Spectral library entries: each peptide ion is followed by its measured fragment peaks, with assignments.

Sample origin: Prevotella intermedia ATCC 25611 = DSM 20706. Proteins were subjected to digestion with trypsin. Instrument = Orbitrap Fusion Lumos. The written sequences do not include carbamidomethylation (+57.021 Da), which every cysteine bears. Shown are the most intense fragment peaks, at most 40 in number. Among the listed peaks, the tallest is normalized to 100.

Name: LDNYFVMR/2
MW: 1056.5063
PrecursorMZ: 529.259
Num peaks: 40
84.081 22
86.097 100 L/I immonium
87.055 14 N immonium
110.072 42
120.081 62 F immonium
126.092 30
129.103 43
132.081 14
136.076 27 Y immonium
143.119 23
147.114 17
157.134 18
171.114 27
175.120 43 y1
200.141 30
201.125 30 a2
229.120 17 b2
246.125 38
274.120 26
288.136 18
306.162 16 y2
345.158 26
405.229 15 y3
436.255 17
520.261 25 p-H2O^2
540.263 17
552.299 44 y4
715.365 31 y5
732.393 16
738.364 34
741.346 14
782.367 43
829.409 53 y6
832.460 28
885.433 22
886.435 34
888.415 18
927.406 16 y7-NH3
944.437 50 y7
959.458 15
ID confidence: 99%

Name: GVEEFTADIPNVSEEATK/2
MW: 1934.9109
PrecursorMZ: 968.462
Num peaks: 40
120.081 11 F immonium
129.102 28 a2
147.113 6 y1
157.097 23 b2
212.103 9 int(PN)
241.081 6 int(EE-H2O)
259.092 27 int(EE)
286.140 10 b3
288.119 12 int(TAD)
311.171 13 int(PNV)
319.196 10 y3
360.156 6
387.188 9 a4
398.200 6 int(PNVS)
415.182 12 b4
417.245 7
448.240 10 y4
471.188 6
534.254 7
605.296 6
614.661 6
656.289 11 int(PNVSEE)
664.315 28 y6
727.325 9
763.385 14 y7
877.930 6
912.414 5
936.961 8
956.471 11 y9-H2O
974.479 100 y9
1020.471 7
1087.564 19 y10
1202.590 26 y11
1273.625 21 y12
1274.628 26 y12 13C
1333.621 7
1374.672 24 y13
1521.744 11 y14
1579.740 6
1675.835 6
ID confidence: 99%

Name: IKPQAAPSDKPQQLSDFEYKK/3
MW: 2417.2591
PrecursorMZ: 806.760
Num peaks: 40
115.086 8
129.102 100 y1-H2O
136.076 11 Y immonium
147.113 9 y1
148.911 5
148.927 11
148.935 6
198.124 9 int(PQ-CO)
226.118 43 int(PQ)
242.186 9 b2
275.207 9 y2
292.165 9 int(YK)
297.156 29 int(PQA)
300.119 7 int(PSD)
340.198 5
368.193 30 int(PQAA)
428.214 16 int(PSDK)
438.271 12 y3
667.305 7
691.851 13 y11^2
714.381 11 y5
720.692 6
726.367 39 y19^3
755.898 8 y12^2
769.065 9 y20^3
795.400 7
896.448 5 y15-H2O^2
905.453 56 y15^2
916.438 11 y7
940.972 17 y16^2
976.490 36 y17^2
1029.520 8 y8
1032.011 8 y18-NH3^2
1040.515 5 y18^2
1089.045 38 y19^2
1373.634 5
1382.690 29 y11
1510.778 5 y12
1511.786 5 y12 13C
1809.889 7 y15
ID confidence: 99%